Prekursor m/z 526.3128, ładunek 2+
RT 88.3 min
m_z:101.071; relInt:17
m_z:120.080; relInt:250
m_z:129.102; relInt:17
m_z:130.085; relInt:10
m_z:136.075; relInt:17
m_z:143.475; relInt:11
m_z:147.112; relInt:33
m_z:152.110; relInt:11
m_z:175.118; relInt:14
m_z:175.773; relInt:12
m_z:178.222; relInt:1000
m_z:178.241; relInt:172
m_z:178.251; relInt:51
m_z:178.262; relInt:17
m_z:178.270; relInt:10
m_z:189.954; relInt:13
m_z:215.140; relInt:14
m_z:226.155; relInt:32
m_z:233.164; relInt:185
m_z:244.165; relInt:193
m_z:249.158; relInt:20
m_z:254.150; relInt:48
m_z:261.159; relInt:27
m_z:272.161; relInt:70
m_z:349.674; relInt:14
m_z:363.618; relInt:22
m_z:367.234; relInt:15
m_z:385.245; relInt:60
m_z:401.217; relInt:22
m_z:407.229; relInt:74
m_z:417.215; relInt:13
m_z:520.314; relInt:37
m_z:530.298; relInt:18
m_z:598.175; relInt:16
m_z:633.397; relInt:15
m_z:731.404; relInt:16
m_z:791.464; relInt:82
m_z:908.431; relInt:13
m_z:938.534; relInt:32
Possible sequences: {"LFGTILYPK": "very high"}
Modifications: none
Theoretical neutral mass: 1050.6114 Da
Error: -0.3 ppm
Intensity explained: 45%
Peak assignments:
m_z:101.071; relInt:17; assignment:none
m_z:120.080; relInt:250; assignment:immonium F
m_z:129.102; relInt:17; assignment:y1-H2O
m_z:130.085; relInt:10; assignment:y1-NH3
m_z:136.075; relInt:17; assignment:immonium Y
m_z:143.475; relInt:11; assignment:none
m_z:147.112; relInt:33; assignment:y1
m_z:152.110; relInt:11; assignment:none
m_z:175.118; relInt:14; assignment:none
m_z:175.773; relInt:12; assignment:none
m_z:178.222; relInt:1000; assignment:none
m_z:178.241; relInt:172; assignment:none
m_z:178.251; relInt:51; assignment:none
m_z:178.262; relInt:17; assignment:none
m_z:178.270; relInt:10; assignment:none
m_z:189.954; relInt:13; assignment:none
m_z:215.140; relInt:14; assignment:none
m_z:226.155; relInt:32; assignment:y2-H2O
m_z:233.164; relInt:185; assignment:a2
m_z:244.165; relInt:193; assignment:y2
m_z:249.158; relInt:20; assignment:none
m_z:254.150; relInt:48; assignment:internal GTI-H2O
m_z:261.159; relInt:27; assignment:b2
m_z:272.161; relInt:70; assignment:internal GTI
m_z:349.674; relInt:14; assignment:none
m_z:363.618; relInt:22; assignment:none
m_z:367.234; relInt:15; assignment:none
m_z:385.245; relInt:60; assignment:internal GTIL
m_z:401.217; relInt:22; assignment:b4-H2O
m_z:407.229; relInt:74; assignment:y3
m_z:417.215; relInt:13; assignment:none
m_z:520.314; relInt:37; assignment:y4
m_z:530.298; relInt:18; assignment:none
m_z:598.175; relInt:16; assignment:none
m_z:633.397; relInt:15; assignment:y5
m_z:731.404; relInt:16; assignment:none
m_z:791.464; relInt:82; assignment:y7
m_z:908.431; relInt:13; assignment:none
m_z:938.534; relInt:32; assignment:y8

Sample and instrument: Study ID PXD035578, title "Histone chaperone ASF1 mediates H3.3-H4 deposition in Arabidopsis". Origin (species): Arabidopsis thaliana. Sample conditions: strain: Col-0; method: IP-MS, 140 min gradient, Orbitrap. Digestion was done with trypsin. Precursors were fragmented using HCD.